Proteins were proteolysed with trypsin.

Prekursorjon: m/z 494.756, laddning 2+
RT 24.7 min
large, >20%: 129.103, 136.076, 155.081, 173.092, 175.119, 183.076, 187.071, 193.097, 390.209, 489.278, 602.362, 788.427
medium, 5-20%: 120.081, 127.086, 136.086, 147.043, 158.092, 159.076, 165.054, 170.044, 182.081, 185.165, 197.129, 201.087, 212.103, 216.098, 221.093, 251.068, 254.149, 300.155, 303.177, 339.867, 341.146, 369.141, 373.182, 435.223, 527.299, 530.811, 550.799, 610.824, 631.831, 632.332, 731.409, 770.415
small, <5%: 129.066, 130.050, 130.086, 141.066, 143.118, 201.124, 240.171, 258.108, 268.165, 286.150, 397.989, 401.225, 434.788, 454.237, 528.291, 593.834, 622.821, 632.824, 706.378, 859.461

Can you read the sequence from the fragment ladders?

The neutral mass is 987.497 Da for the 2+ precursor at m/z 494.756.

y ions, from the C-terminus, starting at water plus a proton (19.018):
y1 175.119: +156.101 = R
y2 303.177: +128.058 = Q
y3 390.209: +87.032 = S
y4 489.278: +99.069 = V
y5 602.362: +113.084 = L/I
y6 731.409: +129.047 = E
y7 788.427: +57.018 = G
y8 859.461: +71.034 = A
Going from the last y ion to the whole peptide (MH+): 129.04 = E

b ladder, starting at 1.007 for a proton, read from the N-terminus:
b2 201.087: +200.080 = a gap that may be A + E, or C + P (this step gives no order)
b3 258.108: +57.021 = G

Peptide: EAGELVSQR | calculated mass: 987.499 Da. Telling L from I takes more than these masses.

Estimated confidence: 0.99
Interpreted peaks: y1-NH3 158.092, a2 173.092, y1 175.119, b2-H2O 183.076, b2 201.087, b3 258.108, y2-NH3 286.150, int(GEL) 300.155, y2 303.177, b4-H2O 369.141, y3-NH3 373.182, y3 390.209, y4 489.278, y5 602.362, y6 731.409, y7-H2O 770.415, y7 788.427, y8 859.461